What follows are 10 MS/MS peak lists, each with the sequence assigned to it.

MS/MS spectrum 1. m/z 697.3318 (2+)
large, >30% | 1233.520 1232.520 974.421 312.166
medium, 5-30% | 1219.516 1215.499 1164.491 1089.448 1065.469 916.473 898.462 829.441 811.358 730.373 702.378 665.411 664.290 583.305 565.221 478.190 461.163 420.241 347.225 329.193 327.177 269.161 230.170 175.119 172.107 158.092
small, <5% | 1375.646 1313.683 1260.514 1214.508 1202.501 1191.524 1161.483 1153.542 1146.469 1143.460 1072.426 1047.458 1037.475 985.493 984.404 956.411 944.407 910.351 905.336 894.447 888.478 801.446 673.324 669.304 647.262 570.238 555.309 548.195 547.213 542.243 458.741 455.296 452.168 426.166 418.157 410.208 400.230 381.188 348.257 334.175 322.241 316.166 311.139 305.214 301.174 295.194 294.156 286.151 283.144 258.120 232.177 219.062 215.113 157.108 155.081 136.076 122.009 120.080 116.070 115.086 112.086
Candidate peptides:
#1 [+304.2071]-DYFVSC[+45.9877]PGR | 0.90
Matched peaks: imm. R-NH3 (112.086), imm. F (120.080), imm. Y (136.076), int(PG) (155.081), y1-H2O (157.108), y1-NH3 (158.092), y1 (175.119), y2-NH3 (215.113), int(YF-CO) (283.144), cleaved tag (305.214), int(YF) (311.139), y3-NH3 (312.166), int(FVS-H2O) (316.166), y3 (329.193), int(FVS) (334.175), int(YFV) (410.208), b1 (420.241), y4-NH3 (461.163), y4 (478.190), y5-H2O (547.213), y5-NH3 (548.195), a2 (555.309), y5 (565.221), b2 (583.305), y6-NH3 (647.262), y6 (664.290), a3 (702.378), b3 (730.373), a4 (801.446), y7 (811.358), b4 (829.441), a5 (888.478), b5-H2O (898.462), b5 (916.473), y8-H2O (956.411), y8 (974.421), a6 (1037.475), b6-H2O (1047.458), b6 (1065.469)

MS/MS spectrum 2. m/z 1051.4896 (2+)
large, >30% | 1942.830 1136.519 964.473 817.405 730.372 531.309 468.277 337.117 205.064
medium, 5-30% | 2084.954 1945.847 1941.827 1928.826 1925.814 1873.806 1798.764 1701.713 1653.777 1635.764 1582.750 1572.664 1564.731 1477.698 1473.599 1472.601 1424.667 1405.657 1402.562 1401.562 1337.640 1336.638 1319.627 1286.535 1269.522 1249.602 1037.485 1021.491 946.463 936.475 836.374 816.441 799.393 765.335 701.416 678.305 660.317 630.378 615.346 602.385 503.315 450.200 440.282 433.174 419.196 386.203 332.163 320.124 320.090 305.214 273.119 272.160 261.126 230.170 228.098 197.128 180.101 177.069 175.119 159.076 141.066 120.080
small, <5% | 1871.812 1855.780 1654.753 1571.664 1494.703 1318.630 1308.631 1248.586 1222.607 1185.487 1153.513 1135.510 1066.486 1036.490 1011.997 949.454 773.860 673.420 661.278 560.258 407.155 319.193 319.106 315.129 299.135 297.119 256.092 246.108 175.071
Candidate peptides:
#1 [+304.2071]-PEVADTC[+45.9877]SLASPASVC[+45.9877]R | 0.90
Matched peaks: y1 (175.119), int(SLA) (272.160), cleaved tag (305.214), a2 (503.315), b2 (531.309), a3 (602.385), b3 (630.378), y6-NH3 (661.278), a4 (673.420), y6 (678.305), b4 (701.416), y7 (765.335), b5 (816.441), y8 (836.374), y9 (949.454), y10 (1036.490), b7 (1066.486), b8-H2O (1135.510), b8 (1153.513), y11 (1185.487), b9-H2O (1248.586), y12 (1286.535), b10-H2O (1319.627), b10 (1337.640), y13 (1401.562), b11 (1424.667), y14 (1472.601), y15 (1571.664)

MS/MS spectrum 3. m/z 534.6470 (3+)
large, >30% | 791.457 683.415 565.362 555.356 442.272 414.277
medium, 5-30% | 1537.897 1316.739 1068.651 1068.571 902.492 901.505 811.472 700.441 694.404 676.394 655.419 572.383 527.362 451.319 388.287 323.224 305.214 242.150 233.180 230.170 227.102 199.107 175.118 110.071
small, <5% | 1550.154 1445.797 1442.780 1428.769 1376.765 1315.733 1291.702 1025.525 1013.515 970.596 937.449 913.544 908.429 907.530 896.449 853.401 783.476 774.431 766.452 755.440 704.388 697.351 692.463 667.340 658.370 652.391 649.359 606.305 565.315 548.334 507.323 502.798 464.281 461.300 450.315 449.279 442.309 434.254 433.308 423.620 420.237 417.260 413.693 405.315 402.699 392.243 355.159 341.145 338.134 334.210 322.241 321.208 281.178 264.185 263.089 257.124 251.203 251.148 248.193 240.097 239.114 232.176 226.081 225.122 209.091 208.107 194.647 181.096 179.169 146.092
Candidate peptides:
#1 [TMTpro]-HLQQPENK[TMTpro] | 0.99
Matched peaks: imm. H (110.071), int(PE-CO) (199.107), int(PE-H2O) (209.091), int(PE) (227.102), int(LQ) (242.150), int(QQ) (257.124), cleaved tag (305.214), int(PEN) (341.145), int(QPE) (355.159), a1 (414.277), y1-H2O (433.308), b1 (442.272), y1 (451.319), a2 (527.362), y2-NH3 (548.334), b2 (555.356), y2 (565.362), a3 (655.419), y3-H2O (676.394), b3 (683.415), y3 (694.404), y4-NH3 (774.431), a4 (783.476), y4 (791.457), b4 (811.472), y5-H2O (901.505), y5-NH3 (902.492)

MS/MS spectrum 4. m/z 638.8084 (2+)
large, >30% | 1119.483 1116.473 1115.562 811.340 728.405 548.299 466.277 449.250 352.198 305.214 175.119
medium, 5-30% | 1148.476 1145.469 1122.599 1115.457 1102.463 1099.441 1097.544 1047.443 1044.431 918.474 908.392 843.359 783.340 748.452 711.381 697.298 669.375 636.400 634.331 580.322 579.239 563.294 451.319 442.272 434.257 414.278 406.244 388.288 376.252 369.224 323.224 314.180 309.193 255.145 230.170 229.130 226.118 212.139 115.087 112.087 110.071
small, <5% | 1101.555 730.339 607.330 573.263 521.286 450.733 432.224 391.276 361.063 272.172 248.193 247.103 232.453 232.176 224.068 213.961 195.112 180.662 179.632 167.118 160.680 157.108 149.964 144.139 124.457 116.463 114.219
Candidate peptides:
#1 [+304.2071]-EC[+45.9877]NNPPPR | 0.90
Matched peaks: imm. R-NH3 (112.087), y1-H2O (157.108), y1 (175.119), y2-NH3 (255.145), y2 (272.172), cleaved tag (305.214), y3-NH3 (352.198), y3 (369.224), b1 (434.257), y4-NH3 (449.250), y4 (466.277), y5-NH3 (563.294), y5 (580.322), b3 (697.298), a4 (783.340), b4 (811.340), y7 (843.359), b5 (908.392)

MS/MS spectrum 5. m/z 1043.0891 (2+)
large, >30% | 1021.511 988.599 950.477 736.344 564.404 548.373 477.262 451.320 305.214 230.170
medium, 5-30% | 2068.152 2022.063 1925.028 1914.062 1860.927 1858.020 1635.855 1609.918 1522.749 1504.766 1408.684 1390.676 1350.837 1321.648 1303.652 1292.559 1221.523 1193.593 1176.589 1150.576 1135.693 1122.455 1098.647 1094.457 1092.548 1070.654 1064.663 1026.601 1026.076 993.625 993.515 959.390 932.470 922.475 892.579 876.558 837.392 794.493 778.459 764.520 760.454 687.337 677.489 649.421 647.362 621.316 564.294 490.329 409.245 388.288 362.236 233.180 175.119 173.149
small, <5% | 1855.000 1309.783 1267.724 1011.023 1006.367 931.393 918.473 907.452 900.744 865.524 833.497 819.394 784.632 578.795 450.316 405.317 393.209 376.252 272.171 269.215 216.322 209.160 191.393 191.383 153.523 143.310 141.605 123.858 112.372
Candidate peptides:
#1 [TMTpro]-GDSGDTLAATQSLLK[TMTpro] | 0.99
Matched peaks: cleaved tag (305.214), b1 (362.236), y1 (451.320), b2 (477.262), b3 (564.294), y2 (564.404), b4 (621.316), y3 (677.489), b5 (736.344), y4 (764.520), b6 (837.392), y5 (892.579), a7 (922.475), b7-H2O (932.470), b7 (950.477), a8 (993.515), y6 (993.625), b8 (1021.511), y7 (1064.663), b9 (1092.548), y8 (1135.693), b10 (1193.593), b11-H2O (1303.652), b11 (1321.648), b12-H2O (1390.676), b12 (1408.684)

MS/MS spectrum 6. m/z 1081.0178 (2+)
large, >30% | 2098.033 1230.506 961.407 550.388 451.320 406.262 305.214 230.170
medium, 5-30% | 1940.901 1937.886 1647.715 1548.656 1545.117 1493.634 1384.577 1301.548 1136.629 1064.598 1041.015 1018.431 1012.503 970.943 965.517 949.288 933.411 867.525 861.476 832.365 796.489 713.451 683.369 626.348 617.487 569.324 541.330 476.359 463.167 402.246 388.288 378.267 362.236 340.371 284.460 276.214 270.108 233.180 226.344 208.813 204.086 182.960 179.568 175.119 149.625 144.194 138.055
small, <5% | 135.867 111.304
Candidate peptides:
#1 [+304.2071]-TYGGC[+45.9877]EGPDAM[+15.9949]YVK[+304.2071] | 0.90
Matched peaks: int(GPD) (270.108), cleaved tag (305.214), a1 (378.267), b1 (406.262), y1 (451.320), a2 (541.330), y2 (550.388), b2 (569.324), b3 (626.348), b4 (683.369), y3 (713.451), y4-CH4SO (796.489), b5 (832.365), y5-CH4SO (867.525), a6 (933.411), b6 (961.407), b7 (1018.431), y8-CH4SO (1136.629), b9 (1230.506), b10 (1301.548), b11-CH4SO (1384.577)

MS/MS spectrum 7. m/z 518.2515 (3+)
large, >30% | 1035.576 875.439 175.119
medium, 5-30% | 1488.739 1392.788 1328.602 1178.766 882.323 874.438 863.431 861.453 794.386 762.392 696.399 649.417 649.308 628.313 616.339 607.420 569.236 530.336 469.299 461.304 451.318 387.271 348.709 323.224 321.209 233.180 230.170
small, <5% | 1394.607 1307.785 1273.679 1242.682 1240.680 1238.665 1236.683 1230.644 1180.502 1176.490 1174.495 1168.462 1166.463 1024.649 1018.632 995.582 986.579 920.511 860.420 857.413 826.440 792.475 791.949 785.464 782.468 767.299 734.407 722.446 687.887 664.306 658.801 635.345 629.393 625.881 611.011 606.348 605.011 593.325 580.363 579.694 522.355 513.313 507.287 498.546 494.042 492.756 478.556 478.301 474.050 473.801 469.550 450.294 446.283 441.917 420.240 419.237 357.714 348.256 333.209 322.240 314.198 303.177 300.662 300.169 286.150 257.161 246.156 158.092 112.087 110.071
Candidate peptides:
#1 [+304.2071]-C[+45.9877]DM[+15.9949]DDK[+304.2071]R | 0.90
Matched peaks: imm. R-NH3 (112.087), y1-NH3 (158.092), y1 (175.119), y4(2+) (419.237), y5(2+) (492.756), b2 (569.236), y2 (607.420), y3 (722.446), b4-CH4SO (767.299), b5-CH4SO (882.323), y5-CH4SO (920.511)

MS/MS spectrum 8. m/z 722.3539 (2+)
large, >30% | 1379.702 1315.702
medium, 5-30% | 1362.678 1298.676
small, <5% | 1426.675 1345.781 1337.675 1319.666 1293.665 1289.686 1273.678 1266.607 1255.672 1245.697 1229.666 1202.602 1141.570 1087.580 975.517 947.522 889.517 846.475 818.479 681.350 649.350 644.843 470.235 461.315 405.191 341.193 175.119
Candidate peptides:
#1 [TMTpro]-RQQEEM[Oxidation]M[Oxidation]R | 0.90
Matched peaks: y1 (175.119), y3-CH4SO (405.191), b1 (461.315), a4 (818.479), b4 (846.475), a5 (947.522), b5 (975.517)

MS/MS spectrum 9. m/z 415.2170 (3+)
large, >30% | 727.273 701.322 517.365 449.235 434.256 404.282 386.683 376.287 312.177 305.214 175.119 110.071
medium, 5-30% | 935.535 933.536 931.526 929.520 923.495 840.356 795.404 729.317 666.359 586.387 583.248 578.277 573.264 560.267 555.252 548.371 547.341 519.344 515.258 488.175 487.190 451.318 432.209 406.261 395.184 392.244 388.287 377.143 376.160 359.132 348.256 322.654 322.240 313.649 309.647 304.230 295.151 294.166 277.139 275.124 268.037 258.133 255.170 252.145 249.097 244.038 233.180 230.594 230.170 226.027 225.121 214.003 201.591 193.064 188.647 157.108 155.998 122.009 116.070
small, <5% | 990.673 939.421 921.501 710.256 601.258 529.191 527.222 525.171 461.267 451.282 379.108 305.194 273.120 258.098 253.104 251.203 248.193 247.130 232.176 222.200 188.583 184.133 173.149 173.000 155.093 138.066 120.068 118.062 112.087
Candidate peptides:
#1 [+304.2071]-VLC[+45.9877]EHHR | 0.90
Matched peaks: imm. H (110.071), imm. R-NH3 (112.087), y1-H2O (157.108), y1 (175.119), y3(2+) (225.121), int(HH-CO) (247.130), int(HH) (275.124), y2-H2O (294.166), y2-NH3 (295.151), cleaved tag (305.214), y2 (312.177), a1 (376.287), b1 (404.282), y3-NH3 (432.209), y3 (449.235), b2 (517.365), int(LC[+45.9877]EH) (529.191), y4-H2O (560.267), y4 (578.277), b3 (666.359), y5 (727.273), b4 (795.404), y6 (840.356)

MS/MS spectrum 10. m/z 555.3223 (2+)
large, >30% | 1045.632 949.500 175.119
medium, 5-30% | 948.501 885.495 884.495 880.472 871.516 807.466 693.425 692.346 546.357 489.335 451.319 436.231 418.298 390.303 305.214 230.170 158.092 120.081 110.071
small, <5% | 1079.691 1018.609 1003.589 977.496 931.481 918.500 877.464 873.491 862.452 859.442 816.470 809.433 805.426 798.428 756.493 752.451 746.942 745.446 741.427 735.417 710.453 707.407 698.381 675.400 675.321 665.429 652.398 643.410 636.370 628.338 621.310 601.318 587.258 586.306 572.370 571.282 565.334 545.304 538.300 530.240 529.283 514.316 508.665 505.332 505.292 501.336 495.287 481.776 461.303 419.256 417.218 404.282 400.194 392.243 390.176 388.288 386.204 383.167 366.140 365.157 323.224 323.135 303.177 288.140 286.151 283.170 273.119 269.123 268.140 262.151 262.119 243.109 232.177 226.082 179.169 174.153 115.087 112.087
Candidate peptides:
#1 [TMTpro]-LAGFNQR | 0.98
Matched peaks: imm. R-NH3 (112.087), imm. F (120.081), y1-NH3 (158.092), y1 (175.119), y2-NH3 (286.151), y2 (303.177), cleaved tag (305.214), int(FNQ) (390.176), a1 (390.303), y3-NH3 (400.194), y3 (417.218), b1 (418.298), b2 (489.335), b3 (546.357), y5 (621.310), a4 (665.429), y6-NH3 (675.321), y6 (692.346), b4 (693.425), b5 (807.466), b6-NH3 (918.500)

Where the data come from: The sample under study is from Mus musculus. The protease here was trypsin. The instrument used was Orbitrap Fusion Lumos.